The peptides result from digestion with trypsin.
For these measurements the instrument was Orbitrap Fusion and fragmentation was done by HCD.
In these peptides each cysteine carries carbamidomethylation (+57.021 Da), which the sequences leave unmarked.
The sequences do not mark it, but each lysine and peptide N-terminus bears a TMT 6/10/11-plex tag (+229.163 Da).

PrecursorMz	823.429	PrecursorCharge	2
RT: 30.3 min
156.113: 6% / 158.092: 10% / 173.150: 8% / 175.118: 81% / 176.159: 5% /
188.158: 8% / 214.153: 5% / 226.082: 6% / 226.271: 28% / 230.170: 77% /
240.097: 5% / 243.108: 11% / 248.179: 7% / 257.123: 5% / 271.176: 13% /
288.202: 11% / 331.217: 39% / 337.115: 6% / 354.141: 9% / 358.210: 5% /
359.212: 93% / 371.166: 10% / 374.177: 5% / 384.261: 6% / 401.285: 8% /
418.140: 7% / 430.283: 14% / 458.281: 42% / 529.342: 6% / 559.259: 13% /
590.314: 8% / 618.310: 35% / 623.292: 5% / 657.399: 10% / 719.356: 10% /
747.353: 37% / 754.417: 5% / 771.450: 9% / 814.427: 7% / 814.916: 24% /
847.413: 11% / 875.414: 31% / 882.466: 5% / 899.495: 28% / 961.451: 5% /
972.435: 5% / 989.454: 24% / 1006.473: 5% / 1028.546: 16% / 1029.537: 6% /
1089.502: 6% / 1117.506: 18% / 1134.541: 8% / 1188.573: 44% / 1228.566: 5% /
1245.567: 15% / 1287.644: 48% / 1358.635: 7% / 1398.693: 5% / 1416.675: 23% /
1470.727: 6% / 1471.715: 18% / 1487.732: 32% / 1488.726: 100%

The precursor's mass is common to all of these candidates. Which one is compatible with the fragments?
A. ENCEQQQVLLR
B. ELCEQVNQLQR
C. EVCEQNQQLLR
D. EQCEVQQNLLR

C, which is EVCEQNQQLLR. A count of matched b and y ions gives 8 for A, 4 for B, 20 for C and 10 for D.

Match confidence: very strong, 99%
Peaks accounted for: 158.092 [y1-NH3], 175.118 [y1], 230.170 [intact tag], 243.108 [internal-QN], 257.123 [internal-QQ], 271.176 [y2-NH3], 288.202 [y2], 331.217 [a1], 359.212 [b1], 371.166 [internal-QNQ], 384.261 [y3-NH3], 401.285 [y3], 418.140 [internal-CEQ], 430.283 [a2], 458.281 [b2], 529.342 [y4], 590.314 [a3], 618.310 [b3], 657.399 [y5], 719.356 [a4], 747.353 [b4], 754.417 [y6-NH3], 771.450 [y6], 814.427 [precursor-H2O(2+)], 814.916 [precursor-NH3(2+)], 847.413 [a5], 875.414 [b5], 882.466 [y7-NH3], 899.495 [y7], 961.451 [a6], 972.435 [b6-NH3], 989.454 [b6], 1028.546 [y8], 1117.506 [b7], 1188.573 [y9], 1245.567 [b8], 1287.644 [y10], 1358.635 [b9], 1471.715 [b10]